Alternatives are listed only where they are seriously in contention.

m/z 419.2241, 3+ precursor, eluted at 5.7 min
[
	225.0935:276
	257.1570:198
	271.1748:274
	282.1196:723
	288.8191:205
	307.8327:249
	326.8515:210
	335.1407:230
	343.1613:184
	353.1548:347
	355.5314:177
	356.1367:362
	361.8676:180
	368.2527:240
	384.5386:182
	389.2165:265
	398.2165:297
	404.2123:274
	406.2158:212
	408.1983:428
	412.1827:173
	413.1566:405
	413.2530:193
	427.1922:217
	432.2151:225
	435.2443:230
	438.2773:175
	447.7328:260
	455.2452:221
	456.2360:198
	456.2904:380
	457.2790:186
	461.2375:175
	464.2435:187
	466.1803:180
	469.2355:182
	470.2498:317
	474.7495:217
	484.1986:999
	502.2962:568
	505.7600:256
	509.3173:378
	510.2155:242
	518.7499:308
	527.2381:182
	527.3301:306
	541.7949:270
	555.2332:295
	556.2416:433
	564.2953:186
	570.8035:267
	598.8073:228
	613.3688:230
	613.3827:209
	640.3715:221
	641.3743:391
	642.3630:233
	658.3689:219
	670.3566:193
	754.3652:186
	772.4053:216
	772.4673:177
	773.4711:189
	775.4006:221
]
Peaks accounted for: 502.2962 [y5], 772.4673 [y8], 564.2953 [y11^2+], 353.1548 [b4], 484.1986 [b5], 555.2332 [b6], 754.3652 [b8], 470.2498 [b10^2+], 505.7600 [b11^2+], 613.3688 [y6-NH3], 335.1407 [b4-H2O], 466.1803 [b5-H2O], 461.2375 [b10-H2O^2+], 527.2381 [a6], 271.1748 [int. AAK], 282.1196 [int. GSH], 356.1367 [int. SHM], 413.1566 [int. GSHM]
Putative IDs:
1) AGSHMAAKGKANL (very strong)
Error: +0.1 ppm; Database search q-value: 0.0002; From protein: Catalase (Cat, P24270); Position in protein: 515-527; Neutral mass: 1254.650 Da; Order not shown by the fragments: A1-G2, S3-H4, A7-K8, G9-K10, N12-L13

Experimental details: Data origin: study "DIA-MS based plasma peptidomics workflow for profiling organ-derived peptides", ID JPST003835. The analysed material came from Mus musculus. The sample: material: kidney; extract: endogenous peptide extract. The spectra come from peptides that were not subjected to protease digestion. The peptides were measured on timsTOF HT.